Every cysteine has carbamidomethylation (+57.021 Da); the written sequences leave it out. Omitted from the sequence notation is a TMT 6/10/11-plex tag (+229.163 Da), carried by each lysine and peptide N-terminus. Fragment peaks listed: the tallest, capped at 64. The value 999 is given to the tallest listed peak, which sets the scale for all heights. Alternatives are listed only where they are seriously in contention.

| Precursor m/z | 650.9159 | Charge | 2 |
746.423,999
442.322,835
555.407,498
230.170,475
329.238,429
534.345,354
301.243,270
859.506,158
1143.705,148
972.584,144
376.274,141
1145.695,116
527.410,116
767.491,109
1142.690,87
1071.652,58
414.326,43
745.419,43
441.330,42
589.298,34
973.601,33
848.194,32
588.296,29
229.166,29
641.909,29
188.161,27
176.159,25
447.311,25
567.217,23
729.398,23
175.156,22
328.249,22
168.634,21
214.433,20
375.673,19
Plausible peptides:
1. VLIPDSAK | high
Mods: only the fixed ones
Theoretical neutral mass: 1299.8168 Da
Cleavages seen: 6 of 7
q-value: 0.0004
Measured neutral mass: 1299.817 Da
Explained peaks:
intact tag 230.170
a(1) 301.243
b(1) 329.238
y(1) 376.274
a(2) 414.326
b(2) 442.322
y(2) 447.311
a(3) 527.410
y(3) 534.345
b(3) 555.407
precursor-H2O++ 641.909
y(5)-NH3 729.398
y(5) 746.423
b(5) 767.491
y(6) 859.506
y(7) 972.584

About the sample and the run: Origin (species): Gallus gallus. The sample: strain: specific-pathogen-free chicken; material: bursa of Fabricius; fraction: 5. The peptides come from proteins digested with trypsin. The instrument in this experiment was Q Exactive Plus; ions were fragmented by HCD.